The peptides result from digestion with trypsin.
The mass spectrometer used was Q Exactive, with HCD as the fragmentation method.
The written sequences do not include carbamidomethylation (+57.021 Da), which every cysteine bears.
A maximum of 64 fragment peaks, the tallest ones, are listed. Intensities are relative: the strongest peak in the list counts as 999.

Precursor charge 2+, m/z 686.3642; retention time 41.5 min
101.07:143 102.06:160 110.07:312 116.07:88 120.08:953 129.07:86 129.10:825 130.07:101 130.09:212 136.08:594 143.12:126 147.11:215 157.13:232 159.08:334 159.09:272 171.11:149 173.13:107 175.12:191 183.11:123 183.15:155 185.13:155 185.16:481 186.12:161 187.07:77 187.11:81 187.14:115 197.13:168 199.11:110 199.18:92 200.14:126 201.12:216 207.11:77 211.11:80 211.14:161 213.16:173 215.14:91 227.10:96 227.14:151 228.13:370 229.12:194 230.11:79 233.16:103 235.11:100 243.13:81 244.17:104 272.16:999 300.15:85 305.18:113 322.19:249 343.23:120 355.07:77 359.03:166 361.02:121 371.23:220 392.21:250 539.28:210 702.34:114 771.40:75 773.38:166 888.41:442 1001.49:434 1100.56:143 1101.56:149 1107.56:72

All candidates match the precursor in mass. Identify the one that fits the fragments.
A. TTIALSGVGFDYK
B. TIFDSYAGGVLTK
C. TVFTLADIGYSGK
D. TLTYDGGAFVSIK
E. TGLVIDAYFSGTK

Option E, TGLVIDAYFSGTK. Looking at matched b and y ions, we get 1 for A, 2 for B, 2 for C, 2 for D and 12 for E.

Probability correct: 0.99
Interpreted peaks: b3 at 272.16, F immonium at 120.08, y1-18 at 129.10, Y immonium at 136.08, internal LV-28 at 185.16, y8 at 888.41, y9 at 1001.49, b2 at 159.08, y4 at 392.21, b4 at 371.23, internal ID-28 at 201.12, y1 at 147.11, y1-17 at 130.09, y5 at 539.28, internal ID at 229.12, internal LV at 213.16, y7 at 773.38, y10 isotope at 1101.56, internal GL at 171.11, y10 at 1100.56, internal GL-28 at 143.12, a4 at 343.23, y6 at 702.34, y3 at 305.18, a3 at 244.17, internal AY at 235.11, internal IDA at 300.15, internal DA at 187.07, internal AY-28 at 207.11